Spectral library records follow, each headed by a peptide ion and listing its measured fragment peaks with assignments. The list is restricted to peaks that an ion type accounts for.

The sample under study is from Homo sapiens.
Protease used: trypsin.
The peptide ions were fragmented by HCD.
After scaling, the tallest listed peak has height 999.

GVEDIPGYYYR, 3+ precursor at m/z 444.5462
127.086 45 int(PG-CO)
129.102 999 a2
136.075 860 immonium Y
155.081 127 int(PG)
157.097 304 b2
158.091 53 y1-NH3
175.118 256 y1
217.082 65 int(ED-CO)
227.065 206 int(ED-H2O)
245.076 447 int(ED)
251.126 37 y3++
286.139 96 b3
299.139 117 int(YY-CO)
318.144 85 int(PGY)
321.155 127 y2-NH3
327.133 38 int(YY)
338.181 343 y2
344.146 42 int(VED)
384.155 39 int(GYY)
401.165 219 b4
409.694 419 y6++
481.206 27 int(PGYY)
484.217 73 y3-NH3
486.254 134 a5
501.244 713 y3
514.247 105 b5
664.307 344 y4
721.328 893 y5
801.359 56 y6-NH3
818.380 874 y6
931.466 32 y7
ID confidence: 99%

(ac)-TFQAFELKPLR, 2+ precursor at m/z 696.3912
120.082 999 immonium F
175.120 370 y1
191.119 34 int(AF-CO)
200.105 39 int(QA)
211.146 35 int(PL)
219.115 46 int(AF)
249.126 51 int(FE-CO)
273.125 371 b2-H2O
276.136 705 int(FQ)
277.117 99 int(FE)
291.135 40 b2
347.174 118 int(FQA)
367.249 35 y3-H2O
368.232 67 y3-NH3
369.240 43 y6-H2O++
385.258 719 y3
401.186 139 b3-H2O
419.195 316 b3
472.225 34 b4-H2O
490.232 433 b4
513.356 374 y4
542.322 158 y9-H2O++
542.816 119 y9-NH3++
624.862 51 y10++
626.438 490 y5
637.303 121 b5
755.482 457 y6
902.553 645 y7
973.587 769 y8
1084.621 71 y9-NH3
1101.645 137 y9
ID confidence: 99%